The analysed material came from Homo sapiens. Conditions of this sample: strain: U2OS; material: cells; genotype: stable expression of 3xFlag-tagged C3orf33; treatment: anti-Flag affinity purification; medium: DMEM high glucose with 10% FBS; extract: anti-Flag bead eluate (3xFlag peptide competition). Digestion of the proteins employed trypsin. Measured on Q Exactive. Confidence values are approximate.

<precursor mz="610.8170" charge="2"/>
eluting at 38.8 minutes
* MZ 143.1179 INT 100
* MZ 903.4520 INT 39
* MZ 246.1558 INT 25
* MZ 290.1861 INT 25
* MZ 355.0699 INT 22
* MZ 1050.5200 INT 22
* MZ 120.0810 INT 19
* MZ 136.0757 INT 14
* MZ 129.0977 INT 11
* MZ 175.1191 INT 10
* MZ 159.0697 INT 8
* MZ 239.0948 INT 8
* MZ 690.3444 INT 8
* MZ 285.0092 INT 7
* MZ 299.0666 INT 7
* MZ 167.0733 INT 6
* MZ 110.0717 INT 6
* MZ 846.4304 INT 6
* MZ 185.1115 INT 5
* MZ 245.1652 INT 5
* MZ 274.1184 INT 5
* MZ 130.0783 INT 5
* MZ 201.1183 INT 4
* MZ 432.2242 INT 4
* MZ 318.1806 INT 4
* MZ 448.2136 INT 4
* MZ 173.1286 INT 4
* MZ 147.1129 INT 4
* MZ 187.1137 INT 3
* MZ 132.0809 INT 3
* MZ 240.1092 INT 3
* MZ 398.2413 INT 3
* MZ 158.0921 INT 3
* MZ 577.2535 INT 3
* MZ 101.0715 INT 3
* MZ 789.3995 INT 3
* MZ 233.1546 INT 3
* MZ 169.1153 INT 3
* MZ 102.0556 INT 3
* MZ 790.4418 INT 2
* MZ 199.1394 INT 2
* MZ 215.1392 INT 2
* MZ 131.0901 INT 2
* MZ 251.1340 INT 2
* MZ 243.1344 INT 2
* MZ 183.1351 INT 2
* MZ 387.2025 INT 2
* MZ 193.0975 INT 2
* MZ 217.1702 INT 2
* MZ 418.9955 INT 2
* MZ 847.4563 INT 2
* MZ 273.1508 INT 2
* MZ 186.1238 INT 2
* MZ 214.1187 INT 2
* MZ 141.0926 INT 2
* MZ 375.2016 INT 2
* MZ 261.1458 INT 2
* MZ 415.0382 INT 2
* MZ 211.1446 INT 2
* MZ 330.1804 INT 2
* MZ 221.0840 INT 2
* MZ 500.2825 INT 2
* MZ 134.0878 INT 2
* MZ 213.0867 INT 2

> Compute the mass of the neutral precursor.
A neutral mass of 1219.619 Da follows from (m/z − 1.00728) × 2.

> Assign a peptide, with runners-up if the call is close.
[Carbamidomethyl]-IFGGVLESDAR
Conf.: fairly high, 85%
Runners-up: anything else - very low, 15%

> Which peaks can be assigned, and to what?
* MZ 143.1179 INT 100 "a1"
* MZ 903.4520 INT 39 "y9"
* MZ 246.1558 INT 25 "y2"
* MZ 290.1861 INT 25 "a2"
* MZ 355.0699 INT 22 "unknown"
* MZ 1050.5200 INT 22 "y10"
* MZ 120.0810 INT 19 "immonium F"
* MZ 136.0757 INT 14 "unknown"
* MZ 129.0977 INT 11 "unknown"
* MZ 175.1191 INT 10 "y1"
* MZ 159.0697 INT 8 "unknown"
* MZ 239.0948 INT 8 "unknown"
* MZ 690.3444 INT 8 "y6"
* MZ 285.0092 INT 7 "unknown"
* MZ 299.0666 INT 7 "unknown"
* MZ 167.0733 INT 6 "unknown"
* MZ 110.0717 INT 6 "unknown"
* MZ 846.4304 INT 6 "y8"
* MZ 185.1115 INT 5 "unknown"
* MZ 245.1652 INT 5 "unknown"
* MZ 274.1184 INT 5 "unknown"
* MZ 130.0783 INT 5 "unknown"
* MZ 201.1183 INT 4 "unknown"
* MZ 432.2242 INT 4 "b4"
* MZ 318.1806 INT 4 "b2"
* MZ 448.2136 INT 4 "y4"
* MZ 173.1286 INT 4 "unknown"
* MZ 147.1129 INT 4 "unknown"
* MZ 187.1137 INT 3 "unknown"
* MZ 132.0809 INT 3 "unknown"
* MZ 240.1092 INT 3 "unknown"
* MZ 398.2413 INT 3 "unknown"
* MZ 158.0921 INT 3 "y1-NH3"
* MZ 577.2535 INT 3 "y5"
* MZ 101.0715 INT 3 "unknown"
* MZ 789.3995 INT 3 "unknown"
* MZ 233.1546 INT 3 "unknown"
* MZ 169.1153 INT 3 "unknown"
* MZ 102.0556 INT 3 "immonium E"
* MZ 790.4418 INT 2 "unknown"
* MZ 199.1394 INT 2 "unknown"
* MZ 215.1392 INT 2 "LE-CO internal"
* MZ 131.0901 INT 2 "unknown"
* MZ 251.1340 INT 2 "unknown"
* MZ 243.1344 INT 2 "LE internal"
* MZ 183.1351 INT 2 "unknown"
* MZ 387.2025 INT 2 "unknown"
* MZ 193.0975 INT 2 "unknown"
* MZ 217.1702 INT 2 "unknown"
* MZ 418.9955 INT 2 "unknown"
* MZ 847.4563 INT 2 "unknown"
* MZ 273.1508 INT 2 "unknown"
* MZ 186.1238 INT 2 "unknown"
* MZ 214.1187 INT 2 "GGV internal"
* MZ 141.0926 INT 2 "unknown"
* MZ 375.2016 INT 2 "b3"
* MZ 261.1458 INT 2 "unknown"
* MZ 415.0382 INT 2 "unknown"
* MZ 211.1446 INT 2 "unknown"
* MZ 330.1804 INT 2 "unknown"
* MZ 221.0840 INT 2 "unknown"
* MZ 500.2825 INT 2 "unknown"
* MZ 134.0878 INT 2 "unknown"
* MZ 213.0867 INT 2 "unknown"

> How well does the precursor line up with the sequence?
The theoretical value, m/z 610.8171, yields a relative error of -0.2 ppm.

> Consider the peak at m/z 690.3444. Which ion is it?
m/z 690.3444, ion y6, the last 6 residues (LESDAR), charge 1+.

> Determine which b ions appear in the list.
b2, b3 and b4.